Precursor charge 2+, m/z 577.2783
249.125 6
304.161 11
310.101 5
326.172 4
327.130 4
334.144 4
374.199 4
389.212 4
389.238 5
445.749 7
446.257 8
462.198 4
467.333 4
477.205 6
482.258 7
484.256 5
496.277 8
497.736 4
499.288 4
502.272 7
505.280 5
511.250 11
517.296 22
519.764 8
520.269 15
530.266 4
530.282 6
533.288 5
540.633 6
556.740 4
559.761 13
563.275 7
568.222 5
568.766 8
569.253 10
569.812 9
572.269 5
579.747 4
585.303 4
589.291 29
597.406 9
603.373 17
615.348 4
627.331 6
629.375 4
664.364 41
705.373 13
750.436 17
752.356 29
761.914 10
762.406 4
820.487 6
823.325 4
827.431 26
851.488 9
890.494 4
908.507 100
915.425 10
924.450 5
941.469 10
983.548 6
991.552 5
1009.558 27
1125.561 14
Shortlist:
1) DPNYFADLAK [0.99]
PTMs: none; Calculated mass: 1152.5451 Da; Precursor error: -2.7 ppm; Explained intensity: 23%; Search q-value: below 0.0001; Order not fixed by the main ion series: L8-K10
Peak assignments: 310.101 -> b3-NH3; 327.130 -> b3; 446.257 -> y4; 499.288 -> y5-H2O; 511.250 -> y9-NH3 2+; 517.296 -> y5; 519.764 -> y9 2+; 568.766 -> precursor-NH3 2+; 664.364 -> y6; 823.325 -> b7; 827.431 -> y7; 924.450 -> y8-NH3; 941.469 -> y8

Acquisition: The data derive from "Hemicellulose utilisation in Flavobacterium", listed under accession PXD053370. Sample source (organism): Flavobacterium sp. F52. Conditions of this sample: strain: DSM2064 (UW101); material: whole cells; medium: minimal A medium with xyloglucan. Peptides were produced with trypsin as the protease. Recorded on Orbitrap Fusion.